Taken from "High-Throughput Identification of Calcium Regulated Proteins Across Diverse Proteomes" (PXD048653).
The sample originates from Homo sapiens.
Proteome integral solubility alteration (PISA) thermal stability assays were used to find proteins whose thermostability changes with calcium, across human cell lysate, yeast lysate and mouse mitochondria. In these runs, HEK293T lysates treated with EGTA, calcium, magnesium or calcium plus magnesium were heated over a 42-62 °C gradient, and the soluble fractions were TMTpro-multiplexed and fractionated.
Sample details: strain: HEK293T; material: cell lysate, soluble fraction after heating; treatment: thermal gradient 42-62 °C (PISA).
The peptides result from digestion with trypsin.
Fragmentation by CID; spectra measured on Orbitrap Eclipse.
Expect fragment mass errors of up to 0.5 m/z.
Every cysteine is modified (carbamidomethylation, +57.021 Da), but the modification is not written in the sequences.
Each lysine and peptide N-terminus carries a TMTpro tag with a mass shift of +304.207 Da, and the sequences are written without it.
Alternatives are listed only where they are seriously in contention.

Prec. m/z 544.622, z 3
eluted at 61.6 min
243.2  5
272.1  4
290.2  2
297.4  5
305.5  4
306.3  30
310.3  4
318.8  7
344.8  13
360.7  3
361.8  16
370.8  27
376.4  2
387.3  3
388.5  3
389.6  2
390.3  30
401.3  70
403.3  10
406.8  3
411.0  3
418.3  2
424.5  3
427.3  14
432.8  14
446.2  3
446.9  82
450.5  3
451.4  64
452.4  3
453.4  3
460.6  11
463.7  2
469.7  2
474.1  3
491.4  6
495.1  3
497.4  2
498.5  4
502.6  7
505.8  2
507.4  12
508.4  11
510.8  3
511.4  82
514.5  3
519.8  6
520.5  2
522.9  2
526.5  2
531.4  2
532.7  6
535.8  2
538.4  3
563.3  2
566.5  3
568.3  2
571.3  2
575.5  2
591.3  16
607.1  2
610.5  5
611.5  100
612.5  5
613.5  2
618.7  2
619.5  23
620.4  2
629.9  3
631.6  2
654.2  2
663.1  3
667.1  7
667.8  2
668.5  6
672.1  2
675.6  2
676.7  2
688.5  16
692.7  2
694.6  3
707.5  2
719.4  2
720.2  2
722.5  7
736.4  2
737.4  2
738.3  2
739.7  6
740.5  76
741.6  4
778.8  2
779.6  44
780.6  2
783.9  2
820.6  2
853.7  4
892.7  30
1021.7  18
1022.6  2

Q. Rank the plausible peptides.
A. WQCIECK
Confidence: 0.99

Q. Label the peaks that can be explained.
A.
  611.5 y2
  446.9 b4++
  511.4 b5++
  740.5 y3
  451.4 y1
  779.6 b3
  306.3 y2++
  892.7 b4
  370.8 y3++
  619.5 b2
  1021.7 b5
  591.3 b6++
  427.3 y4++
  507.4 y5++
  722.5 y3-H2O
  491.4 b1
  612.5 y2 M+1
  853.7 y4
  741.6 y3 M+1
  452.4 y1 M+1
  780.6 b3 M+1
  1022.6 b5 M+1
  620.4 b2 M+1

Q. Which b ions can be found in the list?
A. b1, b2, b3, b4, b5 and b6.